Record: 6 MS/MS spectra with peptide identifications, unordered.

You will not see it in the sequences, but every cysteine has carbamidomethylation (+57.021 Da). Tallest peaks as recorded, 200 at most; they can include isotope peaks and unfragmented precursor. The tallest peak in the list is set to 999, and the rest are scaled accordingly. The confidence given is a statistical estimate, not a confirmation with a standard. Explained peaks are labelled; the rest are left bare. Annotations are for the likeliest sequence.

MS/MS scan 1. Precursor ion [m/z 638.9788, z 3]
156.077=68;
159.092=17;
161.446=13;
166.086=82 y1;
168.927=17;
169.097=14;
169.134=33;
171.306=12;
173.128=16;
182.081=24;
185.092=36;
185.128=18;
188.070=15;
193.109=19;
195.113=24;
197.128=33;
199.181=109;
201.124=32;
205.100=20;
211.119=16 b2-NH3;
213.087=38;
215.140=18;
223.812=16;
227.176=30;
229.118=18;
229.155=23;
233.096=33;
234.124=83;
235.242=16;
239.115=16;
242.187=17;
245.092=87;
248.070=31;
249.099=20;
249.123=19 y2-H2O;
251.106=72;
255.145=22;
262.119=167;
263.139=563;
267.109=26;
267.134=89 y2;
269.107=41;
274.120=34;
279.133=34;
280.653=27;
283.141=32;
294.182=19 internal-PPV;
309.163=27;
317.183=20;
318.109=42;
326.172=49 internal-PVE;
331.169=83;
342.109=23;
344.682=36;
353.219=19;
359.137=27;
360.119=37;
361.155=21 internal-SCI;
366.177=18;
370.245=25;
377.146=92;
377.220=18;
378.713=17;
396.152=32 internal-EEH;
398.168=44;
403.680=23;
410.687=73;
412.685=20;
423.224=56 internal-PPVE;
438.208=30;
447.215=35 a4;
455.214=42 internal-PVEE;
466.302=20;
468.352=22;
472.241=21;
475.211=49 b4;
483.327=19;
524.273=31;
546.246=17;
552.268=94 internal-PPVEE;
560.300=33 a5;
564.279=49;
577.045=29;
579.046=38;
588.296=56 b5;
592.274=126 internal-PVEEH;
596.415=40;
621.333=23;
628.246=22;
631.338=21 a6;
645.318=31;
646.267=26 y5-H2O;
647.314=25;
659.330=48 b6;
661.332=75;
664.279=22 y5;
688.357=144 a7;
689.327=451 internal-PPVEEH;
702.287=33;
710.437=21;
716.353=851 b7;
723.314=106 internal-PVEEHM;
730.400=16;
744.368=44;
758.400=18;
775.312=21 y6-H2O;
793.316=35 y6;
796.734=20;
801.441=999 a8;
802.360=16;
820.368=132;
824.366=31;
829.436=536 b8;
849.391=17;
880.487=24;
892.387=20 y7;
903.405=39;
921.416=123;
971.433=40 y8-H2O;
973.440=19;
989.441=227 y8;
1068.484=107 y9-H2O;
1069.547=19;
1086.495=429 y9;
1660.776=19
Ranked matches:
1. ARSCIAGLPPVEEHMTF, probability 99%
Elemental formula: C83H131N23O25S2
Theoretical neutral mass: 1913.9128 Da
Mass error: +0.9 ppm
Cleavages seen: 11 of 16
Residues whose order the peaks leave open: A1-C4, E13-M15

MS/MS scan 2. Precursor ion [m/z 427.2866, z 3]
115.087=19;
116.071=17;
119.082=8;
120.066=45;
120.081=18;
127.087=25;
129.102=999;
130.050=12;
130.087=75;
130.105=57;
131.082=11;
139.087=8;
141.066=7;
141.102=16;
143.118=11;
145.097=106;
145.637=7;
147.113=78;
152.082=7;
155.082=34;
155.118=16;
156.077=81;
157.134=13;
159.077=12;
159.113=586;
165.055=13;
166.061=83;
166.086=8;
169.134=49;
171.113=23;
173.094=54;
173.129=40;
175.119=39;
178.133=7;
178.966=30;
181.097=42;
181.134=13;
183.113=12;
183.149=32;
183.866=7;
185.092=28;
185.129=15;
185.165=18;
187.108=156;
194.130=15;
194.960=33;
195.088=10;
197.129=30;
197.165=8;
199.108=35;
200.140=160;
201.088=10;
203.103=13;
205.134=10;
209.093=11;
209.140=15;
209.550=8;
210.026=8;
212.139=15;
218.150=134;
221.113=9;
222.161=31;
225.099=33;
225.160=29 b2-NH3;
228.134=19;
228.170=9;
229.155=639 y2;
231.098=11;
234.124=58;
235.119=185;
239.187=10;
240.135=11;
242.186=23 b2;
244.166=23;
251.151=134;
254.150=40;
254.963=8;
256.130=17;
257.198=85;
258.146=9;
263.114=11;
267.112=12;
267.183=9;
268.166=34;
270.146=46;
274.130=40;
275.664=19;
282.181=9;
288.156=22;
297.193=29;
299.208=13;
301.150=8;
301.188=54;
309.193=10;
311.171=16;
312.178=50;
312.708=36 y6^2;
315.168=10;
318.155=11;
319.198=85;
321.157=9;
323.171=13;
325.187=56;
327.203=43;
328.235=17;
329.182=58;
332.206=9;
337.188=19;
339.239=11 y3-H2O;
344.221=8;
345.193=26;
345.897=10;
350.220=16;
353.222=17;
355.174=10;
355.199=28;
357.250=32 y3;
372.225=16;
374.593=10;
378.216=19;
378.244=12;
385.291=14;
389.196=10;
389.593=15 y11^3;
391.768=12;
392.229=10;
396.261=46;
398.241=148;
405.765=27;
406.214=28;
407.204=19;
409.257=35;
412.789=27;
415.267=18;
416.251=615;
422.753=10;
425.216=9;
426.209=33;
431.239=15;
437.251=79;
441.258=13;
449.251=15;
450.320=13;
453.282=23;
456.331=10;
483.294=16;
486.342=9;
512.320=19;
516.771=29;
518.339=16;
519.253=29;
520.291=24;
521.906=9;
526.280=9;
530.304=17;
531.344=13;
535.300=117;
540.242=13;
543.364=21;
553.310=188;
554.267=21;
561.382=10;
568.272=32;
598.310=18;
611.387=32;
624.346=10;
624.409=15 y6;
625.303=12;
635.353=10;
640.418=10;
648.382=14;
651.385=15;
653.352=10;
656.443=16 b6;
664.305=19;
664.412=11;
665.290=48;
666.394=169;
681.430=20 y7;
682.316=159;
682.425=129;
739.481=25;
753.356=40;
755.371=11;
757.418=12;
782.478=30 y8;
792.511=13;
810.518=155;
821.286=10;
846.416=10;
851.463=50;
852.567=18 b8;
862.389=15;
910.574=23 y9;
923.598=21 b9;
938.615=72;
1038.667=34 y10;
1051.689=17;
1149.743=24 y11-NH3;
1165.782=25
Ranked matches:
1. LKKKTGPVAKPL, probability 90%
Elemental formula: C60H110N16O14
Theoretical neutral mass: 1278.8387 Da
Mass error: -0.6 ppm
Cleavages seen: 9 of 11
Residues whose order the peaks leave open: P7-V8, P11-L12

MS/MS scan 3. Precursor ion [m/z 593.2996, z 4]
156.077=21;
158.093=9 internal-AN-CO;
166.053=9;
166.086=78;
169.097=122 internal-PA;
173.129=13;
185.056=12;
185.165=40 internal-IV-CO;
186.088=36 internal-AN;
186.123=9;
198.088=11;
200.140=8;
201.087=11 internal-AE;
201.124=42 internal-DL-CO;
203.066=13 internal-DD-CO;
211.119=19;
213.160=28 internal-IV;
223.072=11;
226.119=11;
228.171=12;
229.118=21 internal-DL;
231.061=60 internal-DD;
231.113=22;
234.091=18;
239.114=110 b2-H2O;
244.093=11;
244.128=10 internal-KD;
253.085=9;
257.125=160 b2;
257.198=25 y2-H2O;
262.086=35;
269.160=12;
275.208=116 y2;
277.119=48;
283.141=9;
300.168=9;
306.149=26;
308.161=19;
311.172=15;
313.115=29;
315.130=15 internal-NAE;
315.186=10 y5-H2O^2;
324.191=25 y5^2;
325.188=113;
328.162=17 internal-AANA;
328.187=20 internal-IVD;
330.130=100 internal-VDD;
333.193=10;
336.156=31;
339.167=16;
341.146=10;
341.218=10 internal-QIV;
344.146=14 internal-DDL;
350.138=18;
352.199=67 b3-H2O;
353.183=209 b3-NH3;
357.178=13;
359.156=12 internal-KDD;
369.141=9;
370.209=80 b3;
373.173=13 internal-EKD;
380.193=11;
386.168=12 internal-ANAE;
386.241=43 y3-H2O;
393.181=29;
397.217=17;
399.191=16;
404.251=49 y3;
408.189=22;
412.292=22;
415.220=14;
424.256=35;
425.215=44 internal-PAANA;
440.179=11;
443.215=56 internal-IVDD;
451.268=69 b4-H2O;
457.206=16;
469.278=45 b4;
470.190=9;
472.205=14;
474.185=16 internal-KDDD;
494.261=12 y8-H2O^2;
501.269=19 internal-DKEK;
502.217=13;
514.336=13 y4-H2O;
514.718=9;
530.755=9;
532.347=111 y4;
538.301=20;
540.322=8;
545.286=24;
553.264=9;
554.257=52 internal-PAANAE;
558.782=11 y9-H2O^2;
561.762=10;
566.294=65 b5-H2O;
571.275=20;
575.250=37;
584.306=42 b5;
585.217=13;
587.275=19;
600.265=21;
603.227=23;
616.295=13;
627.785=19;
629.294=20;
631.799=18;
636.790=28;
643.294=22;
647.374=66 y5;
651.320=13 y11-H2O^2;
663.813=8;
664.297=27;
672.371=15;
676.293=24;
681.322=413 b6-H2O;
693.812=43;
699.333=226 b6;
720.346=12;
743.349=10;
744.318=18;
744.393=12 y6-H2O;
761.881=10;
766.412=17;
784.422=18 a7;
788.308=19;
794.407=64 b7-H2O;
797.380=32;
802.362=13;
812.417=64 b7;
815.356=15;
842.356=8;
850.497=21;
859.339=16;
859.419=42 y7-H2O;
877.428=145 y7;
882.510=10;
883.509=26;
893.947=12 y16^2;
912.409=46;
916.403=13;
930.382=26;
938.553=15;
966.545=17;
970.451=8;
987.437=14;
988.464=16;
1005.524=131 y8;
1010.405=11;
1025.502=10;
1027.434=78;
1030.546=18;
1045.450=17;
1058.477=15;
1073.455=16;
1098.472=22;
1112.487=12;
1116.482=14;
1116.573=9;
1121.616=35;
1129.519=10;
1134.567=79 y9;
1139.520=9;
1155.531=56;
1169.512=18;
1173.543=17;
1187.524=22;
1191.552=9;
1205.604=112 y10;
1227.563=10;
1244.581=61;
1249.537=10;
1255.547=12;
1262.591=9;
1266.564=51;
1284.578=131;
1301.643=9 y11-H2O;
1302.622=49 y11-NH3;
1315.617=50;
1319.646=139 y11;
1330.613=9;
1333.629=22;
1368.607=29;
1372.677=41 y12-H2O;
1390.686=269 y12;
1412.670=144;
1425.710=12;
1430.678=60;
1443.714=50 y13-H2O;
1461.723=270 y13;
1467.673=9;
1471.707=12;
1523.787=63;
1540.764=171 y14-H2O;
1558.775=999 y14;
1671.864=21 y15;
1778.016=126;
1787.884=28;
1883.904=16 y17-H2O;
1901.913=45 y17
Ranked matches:
1. QQIVDDLPAANAEKDDDKEKK, probability 99%
Elemental formula: C99H164N28O39
Theoretical neutral mass: 2369.1710 Da
Mass error: -0.7 ppm
Cleavages seen: 17 of 20
Residues whose order the peaks leave open: none

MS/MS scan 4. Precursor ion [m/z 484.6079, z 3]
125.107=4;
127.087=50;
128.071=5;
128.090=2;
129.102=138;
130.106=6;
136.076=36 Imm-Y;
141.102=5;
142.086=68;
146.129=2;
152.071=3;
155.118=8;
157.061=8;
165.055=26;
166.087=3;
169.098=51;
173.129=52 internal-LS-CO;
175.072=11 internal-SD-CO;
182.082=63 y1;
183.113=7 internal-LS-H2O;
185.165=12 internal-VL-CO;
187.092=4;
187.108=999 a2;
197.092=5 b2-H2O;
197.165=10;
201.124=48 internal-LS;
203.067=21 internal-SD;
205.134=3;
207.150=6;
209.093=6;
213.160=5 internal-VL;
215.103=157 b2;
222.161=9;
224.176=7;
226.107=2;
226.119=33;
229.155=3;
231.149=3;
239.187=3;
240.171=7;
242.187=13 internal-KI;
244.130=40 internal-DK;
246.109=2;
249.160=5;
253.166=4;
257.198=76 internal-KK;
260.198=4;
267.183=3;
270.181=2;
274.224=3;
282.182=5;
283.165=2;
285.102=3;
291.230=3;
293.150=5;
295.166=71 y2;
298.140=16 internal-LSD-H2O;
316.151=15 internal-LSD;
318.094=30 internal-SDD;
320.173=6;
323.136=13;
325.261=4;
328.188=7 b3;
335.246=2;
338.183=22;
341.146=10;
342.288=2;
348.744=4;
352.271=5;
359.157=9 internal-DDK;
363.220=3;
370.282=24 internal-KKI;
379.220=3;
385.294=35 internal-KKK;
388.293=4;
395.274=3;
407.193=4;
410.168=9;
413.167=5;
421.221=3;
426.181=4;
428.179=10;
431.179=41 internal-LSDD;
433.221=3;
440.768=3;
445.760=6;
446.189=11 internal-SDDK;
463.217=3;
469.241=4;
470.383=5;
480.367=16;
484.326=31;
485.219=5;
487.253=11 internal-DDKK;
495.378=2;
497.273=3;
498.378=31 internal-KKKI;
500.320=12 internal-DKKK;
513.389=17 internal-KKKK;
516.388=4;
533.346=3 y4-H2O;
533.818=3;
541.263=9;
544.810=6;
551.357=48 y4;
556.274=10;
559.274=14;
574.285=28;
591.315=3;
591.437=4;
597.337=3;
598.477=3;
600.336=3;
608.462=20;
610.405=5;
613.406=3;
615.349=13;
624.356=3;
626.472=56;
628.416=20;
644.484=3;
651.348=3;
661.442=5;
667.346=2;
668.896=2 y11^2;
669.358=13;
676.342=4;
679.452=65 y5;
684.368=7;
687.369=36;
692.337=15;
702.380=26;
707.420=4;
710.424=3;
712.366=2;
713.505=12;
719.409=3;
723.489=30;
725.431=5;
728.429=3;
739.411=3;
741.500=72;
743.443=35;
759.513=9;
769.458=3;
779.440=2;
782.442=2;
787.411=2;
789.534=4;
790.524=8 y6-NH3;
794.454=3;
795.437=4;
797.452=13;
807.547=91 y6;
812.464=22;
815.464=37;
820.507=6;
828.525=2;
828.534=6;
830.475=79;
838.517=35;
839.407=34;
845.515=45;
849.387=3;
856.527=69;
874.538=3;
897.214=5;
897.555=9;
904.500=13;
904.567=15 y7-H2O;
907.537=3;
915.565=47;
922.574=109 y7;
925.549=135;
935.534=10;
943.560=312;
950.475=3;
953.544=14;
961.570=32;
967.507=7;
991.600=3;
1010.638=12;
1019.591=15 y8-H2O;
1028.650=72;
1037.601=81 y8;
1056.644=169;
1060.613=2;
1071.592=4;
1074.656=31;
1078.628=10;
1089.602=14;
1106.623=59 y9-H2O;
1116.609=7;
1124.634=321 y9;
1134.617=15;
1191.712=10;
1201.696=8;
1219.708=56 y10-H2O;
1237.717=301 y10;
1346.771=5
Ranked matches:
1. DVLSDDKKKKIY, probability 99%
Elemental formula: C65H110N16O21
Theoretical neutral mass: 1450.8031 Da
Mass error: -0.9 ppm
Cleavages seen: 10 of 11
Residues whose order the peaks leave open: none

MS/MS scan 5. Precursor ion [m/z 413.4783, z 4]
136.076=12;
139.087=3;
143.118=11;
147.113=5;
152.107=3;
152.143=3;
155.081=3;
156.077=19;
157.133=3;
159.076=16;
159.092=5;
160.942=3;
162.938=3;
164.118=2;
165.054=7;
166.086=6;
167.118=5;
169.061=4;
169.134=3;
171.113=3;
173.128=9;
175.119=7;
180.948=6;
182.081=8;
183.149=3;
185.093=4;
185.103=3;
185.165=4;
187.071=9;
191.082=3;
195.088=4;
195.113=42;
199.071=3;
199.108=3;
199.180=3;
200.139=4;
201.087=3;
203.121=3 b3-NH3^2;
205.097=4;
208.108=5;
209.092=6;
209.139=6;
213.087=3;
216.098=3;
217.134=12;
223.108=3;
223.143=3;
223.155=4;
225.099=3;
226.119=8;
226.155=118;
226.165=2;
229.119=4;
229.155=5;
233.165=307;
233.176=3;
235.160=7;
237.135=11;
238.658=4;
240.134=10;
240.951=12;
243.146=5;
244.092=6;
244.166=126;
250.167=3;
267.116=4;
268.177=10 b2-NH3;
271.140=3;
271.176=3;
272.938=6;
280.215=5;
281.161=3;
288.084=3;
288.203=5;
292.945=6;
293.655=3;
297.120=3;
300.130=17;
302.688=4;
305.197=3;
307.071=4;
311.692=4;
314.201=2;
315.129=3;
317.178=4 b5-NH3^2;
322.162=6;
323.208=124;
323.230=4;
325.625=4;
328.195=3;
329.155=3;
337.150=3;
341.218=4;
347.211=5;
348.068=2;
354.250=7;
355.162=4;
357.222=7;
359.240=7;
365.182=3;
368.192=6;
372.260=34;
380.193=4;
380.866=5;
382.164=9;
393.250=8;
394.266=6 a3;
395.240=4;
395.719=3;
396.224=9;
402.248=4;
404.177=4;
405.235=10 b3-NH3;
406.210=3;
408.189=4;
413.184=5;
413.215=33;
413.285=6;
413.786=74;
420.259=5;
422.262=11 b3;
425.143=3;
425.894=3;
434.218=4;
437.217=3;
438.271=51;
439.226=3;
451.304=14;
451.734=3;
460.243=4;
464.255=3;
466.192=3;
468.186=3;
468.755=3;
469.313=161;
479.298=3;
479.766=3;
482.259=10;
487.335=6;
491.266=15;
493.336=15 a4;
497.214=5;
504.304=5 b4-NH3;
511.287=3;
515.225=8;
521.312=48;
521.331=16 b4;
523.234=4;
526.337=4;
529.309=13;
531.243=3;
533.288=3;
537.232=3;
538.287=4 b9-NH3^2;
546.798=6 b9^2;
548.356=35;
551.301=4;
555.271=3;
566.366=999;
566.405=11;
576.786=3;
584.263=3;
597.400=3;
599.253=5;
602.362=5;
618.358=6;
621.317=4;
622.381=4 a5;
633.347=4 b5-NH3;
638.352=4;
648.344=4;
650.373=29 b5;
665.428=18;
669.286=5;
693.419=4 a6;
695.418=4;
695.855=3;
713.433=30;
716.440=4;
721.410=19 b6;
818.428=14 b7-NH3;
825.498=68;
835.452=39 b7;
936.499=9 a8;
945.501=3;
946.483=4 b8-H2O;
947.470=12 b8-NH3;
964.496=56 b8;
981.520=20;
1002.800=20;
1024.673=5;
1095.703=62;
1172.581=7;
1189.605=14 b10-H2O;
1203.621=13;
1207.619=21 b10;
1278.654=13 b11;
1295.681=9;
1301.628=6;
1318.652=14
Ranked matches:
1. KRHVEANEKDAQLL, probability 90%
Elemental formula: C70H119N23O23
Theoretical neutral mass: 1649.8849 Da
Mass error: -0.5 ppm
Cleavages seen: 9 of 13
Residues whose order the peaks leave open: K1-H3, Q12-L14

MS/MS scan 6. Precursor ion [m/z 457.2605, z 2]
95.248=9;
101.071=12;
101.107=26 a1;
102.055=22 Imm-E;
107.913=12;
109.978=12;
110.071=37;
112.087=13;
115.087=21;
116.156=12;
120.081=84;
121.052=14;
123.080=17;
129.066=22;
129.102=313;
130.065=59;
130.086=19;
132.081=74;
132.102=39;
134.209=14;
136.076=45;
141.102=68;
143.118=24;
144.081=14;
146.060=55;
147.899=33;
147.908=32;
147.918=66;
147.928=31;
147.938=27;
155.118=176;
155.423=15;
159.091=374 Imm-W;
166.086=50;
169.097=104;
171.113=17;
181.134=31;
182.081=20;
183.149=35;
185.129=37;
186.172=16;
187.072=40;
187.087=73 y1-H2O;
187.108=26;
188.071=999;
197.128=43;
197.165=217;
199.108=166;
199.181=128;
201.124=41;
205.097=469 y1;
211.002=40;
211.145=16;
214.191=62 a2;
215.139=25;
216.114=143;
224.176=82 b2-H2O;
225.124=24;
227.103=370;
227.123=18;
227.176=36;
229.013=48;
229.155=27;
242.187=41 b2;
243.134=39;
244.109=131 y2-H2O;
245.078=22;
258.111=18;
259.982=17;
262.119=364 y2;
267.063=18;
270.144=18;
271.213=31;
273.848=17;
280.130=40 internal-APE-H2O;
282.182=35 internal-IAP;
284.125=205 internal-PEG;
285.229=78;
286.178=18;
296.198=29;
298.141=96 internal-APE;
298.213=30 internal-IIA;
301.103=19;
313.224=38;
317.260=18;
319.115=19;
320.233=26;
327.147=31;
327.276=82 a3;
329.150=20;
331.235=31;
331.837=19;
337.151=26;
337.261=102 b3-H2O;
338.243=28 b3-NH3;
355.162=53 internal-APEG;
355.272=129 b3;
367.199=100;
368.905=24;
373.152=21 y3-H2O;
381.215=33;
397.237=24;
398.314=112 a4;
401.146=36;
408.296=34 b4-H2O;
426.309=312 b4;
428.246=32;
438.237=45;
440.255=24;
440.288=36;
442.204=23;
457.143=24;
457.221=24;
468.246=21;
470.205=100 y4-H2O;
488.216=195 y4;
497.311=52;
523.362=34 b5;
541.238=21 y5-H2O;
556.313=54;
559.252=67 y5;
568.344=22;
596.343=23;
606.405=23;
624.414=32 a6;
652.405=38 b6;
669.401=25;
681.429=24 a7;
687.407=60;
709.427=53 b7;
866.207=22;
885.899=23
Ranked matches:
1. KIIAPEGW, probability 99%
Elemental formula: C44H68N10O11
Theoretical neutral mass: 912.5069 Da
Mass error: -0.5 ppm
Cleavages seen: 6 of 7
Residues whose order the peaks leave open: K1-I2

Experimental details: The sample under study is from Caenorhabditis elegans. Digested with chymotrypsin.